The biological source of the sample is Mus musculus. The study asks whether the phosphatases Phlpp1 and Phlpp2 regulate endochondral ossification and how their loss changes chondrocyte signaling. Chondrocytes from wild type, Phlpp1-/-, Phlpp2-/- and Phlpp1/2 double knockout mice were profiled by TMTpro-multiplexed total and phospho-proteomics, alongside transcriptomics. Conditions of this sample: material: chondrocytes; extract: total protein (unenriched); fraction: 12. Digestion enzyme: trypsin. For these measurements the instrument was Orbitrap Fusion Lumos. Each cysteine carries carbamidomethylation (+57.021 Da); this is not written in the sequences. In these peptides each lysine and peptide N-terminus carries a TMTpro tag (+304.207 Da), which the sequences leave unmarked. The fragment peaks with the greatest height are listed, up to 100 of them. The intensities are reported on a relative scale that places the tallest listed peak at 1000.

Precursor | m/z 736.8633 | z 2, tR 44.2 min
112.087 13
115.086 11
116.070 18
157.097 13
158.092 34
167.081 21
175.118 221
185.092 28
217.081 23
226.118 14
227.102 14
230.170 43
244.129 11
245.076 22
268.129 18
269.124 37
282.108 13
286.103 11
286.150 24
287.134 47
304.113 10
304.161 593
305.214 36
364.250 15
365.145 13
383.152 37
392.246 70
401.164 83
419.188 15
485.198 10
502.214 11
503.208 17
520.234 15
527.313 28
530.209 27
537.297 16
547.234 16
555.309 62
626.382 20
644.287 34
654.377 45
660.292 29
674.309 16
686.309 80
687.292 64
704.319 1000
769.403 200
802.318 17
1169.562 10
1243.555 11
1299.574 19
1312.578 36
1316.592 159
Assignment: SYVDPSTDER
Probability: 0.99
Modifications: only the fixed ones | Formula: C56[13C]7H98N14[15N]2O24 | Precursor mass error: +0.3 ppm | Intensity explained: 83% | Organism: Mus musculus | Precursor neutral mass: 1471.712 Da
Explained peaks: y6 at 704.32 | y2 at 304.16 | y1 at 175.12 | b4 at 769.40 | DPST internal at 401.16 | y6-H2O at 686.31 | b1 at 392.25 | y6-NH3 at 687.29 | b2 at 555.31 | y2-NH3 at 287.13 | b3 at 654.38 | intact tag at 305.21 | y1-NH3 at 158.09 | a2 at 527.31 | PS internal at 185.09 | PSTDE internal at 530.21 | y2-H2O at 286.15 | TD internal at 217.08 | DE internal at 245.08 | PS-H2O internal at 167.08 | a3 at 626.38 | y7-NH3 at 802.32 | y4-NH3 at 503.21 | b2-H2O at 537.30 | y3 at 419.19 | a1 at 364.25 | y4 at 520.23 | PS-CO internal at 157.10 | immonium R-NH3 at 112.09 | STD-H2O internal at 286.10 | b8 at 1169.56 | STD internal at 304.11